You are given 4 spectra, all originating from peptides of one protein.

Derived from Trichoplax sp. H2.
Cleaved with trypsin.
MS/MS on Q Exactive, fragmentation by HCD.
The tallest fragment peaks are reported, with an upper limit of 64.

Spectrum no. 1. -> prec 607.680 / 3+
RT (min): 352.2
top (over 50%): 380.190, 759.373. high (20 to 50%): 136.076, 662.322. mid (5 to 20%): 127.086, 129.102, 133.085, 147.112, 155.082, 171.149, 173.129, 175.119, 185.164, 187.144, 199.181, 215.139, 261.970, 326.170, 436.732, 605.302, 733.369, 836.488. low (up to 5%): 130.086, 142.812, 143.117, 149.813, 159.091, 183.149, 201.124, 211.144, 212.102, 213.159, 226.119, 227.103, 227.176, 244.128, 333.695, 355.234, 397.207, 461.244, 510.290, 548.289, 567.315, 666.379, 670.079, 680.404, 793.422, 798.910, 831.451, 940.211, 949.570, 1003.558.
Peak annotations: int. PG-28 (127.086) | a(2) (129.102) | int. PG (155.082) | y(1) (175.119) | int. LP-28 (183.149) | int. IL-28 (199.181) | int. LP (211.144) | int. PGG (212.102) | int. PE (227.103) | int. IL (227.176) | int. PEV (326.170) | int. ALGI (355.234) | y(8)(2+) (380.190) | int. GLPE (397.207) | y(9)(2+) (436.732) | y(4) (461.244) | int. PEVAL (510.290) | int. PEVALG (567.315) | y(6) (605.302) | y(7) (662.322) | b(7) (666.379) | y(8) (759.373) | b(9) (836.488) | b(10) (949.570)
Top candidate: VGLPEVALGILPGGSGTQR
Posterior probability: 0.98
Could also be: none

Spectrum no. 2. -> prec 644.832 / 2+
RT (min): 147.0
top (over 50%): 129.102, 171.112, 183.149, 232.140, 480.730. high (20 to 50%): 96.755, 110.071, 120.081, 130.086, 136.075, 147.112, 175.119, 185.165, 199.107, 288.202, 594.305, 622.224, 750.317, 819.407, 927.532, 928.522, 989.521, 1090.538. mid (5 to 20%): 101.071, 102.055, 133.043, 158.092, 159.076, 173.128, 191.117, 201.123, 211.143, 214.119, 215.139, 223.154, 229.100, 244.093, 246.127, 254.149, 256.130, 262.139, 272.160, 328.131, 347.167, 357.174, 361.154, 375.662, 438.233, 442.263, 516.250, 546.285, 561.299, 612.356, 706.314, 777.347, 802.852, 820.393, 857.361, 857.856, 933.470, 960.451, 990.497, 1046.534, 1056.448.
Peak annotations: y(1)-18 (129.102) | y(1)-17 (130.086) | imm. C(cam) (133.043) | y(1) (147.112) | a(2) (171.112) | b(2) (199.107) | int. PTG (256.130) | y(2) (262.139) | a(3) (272.160) | b(4) (357.174) | y(5) (546.285) | y(11)(2+) (594.305) | y(6) (706.314) | y(7) (819.407) | y(10) (1090.538)
Top candidate: TPTGLLC[+57.0215]NGLDK
Posterior probability: 0.99
Could also be: none

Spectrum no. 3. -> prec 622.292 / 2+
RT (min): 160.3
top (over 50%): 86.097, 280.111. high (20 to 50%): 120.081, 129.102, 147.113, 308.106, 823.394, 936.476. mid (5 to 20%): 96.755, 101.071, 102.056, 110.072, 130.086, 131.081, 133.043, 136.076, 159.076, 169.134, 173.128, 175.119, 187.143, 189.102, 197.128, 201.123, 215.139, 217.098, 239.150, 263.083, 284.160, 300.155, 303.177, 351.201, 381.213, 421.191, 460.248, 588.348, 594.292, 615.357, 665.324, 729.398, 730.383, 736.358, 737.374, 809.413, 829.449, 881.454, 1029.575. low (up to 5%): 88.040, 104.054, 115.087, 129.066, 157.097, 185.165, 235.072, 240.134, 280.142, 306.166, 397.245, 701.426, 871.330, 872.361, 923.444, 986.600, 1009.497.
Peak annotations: imm. L/I (86.097) | imm. E (102.056) | imm. F (120.081) | y(1)-18 (129.102) | y(1)-17 (130.086) | int. SA-28 (131.081) | a(1) (133.043) | y(1) (147.113) | int. SA (159.076) | int. LS-28 (173.128) | int. LS (201.123) | a(2) (280.111) | b(2) (308.106) | y(3) (351.201) | b(3) (421.191) | y(5) (594.292) | y(6) (665.324) | y(7) (736.358) | y(8) (823.394) | y(9) (936.476)
Top candidate: C[+57.0215]FLSAANEGFK
Posterior probability: 0.99
Could also be: none

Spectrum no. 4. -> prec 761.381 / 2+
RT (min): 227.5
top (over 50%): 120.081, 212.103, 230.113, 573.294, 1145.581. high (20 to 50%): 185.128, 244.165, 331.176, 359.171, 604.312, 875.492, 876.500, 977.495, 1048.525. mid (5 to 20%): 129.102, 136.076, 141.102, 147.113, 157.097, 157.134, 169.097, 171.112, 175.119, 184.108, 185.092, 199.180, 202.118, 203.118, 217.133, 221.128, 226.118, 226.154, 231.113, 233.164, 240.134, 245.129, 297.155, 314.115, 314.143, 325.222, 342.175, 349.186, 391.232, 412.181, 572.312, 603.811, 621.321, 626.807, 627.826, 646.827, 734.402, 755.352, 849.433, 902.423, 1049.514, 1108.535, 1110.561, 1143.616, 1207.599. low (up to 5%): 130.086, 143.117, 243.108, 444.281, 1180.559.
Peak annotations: imm. F (120.081) | y(1)-18 (129.102) | y(1)-17 (130.086) | int. PA-28 (141.102) | y(1) (147.113) | int. PA (169.097) | a(3) (202.118) | b(3)-18 (212.103) | int. FP-28 (217.133) | int. PAG (226.118) | y(2)-18 (226.154) | b(3) (230.113) | y(2) (244.165) | int. FP (245.129) | int. PAGA (297.155) | b(4)-18 (359.171) | y(3) (391.232) | int. PAGAD (412.181) | y(11)(2+) (573.294) | y(5) (621.321) | y(12)(2+) (646.827) | y(6) (734.402) | y(7) (849.433) | y(9) (977.495) | y(10) (1048.525) | y(11) (1145.581)
Top candidate: GATFPAGADITEFPK
Posterior probability: 0.99
Could also be: none

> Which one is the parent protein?
Peroxisomal bifunctional enzyme (TRIADDRAFT_63801, B3RQJ3, Trichoplax adhaerens).

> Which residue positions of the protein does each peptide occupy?
GATFPAGADITEFPK (44-58), TPTGLLCNGLDK (68-79), VGLPEVALGILPGGSGTQR (114-132), CFLSAANEGFK (590-600).

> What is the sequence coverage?
In residues: 57 of 689, or 8%.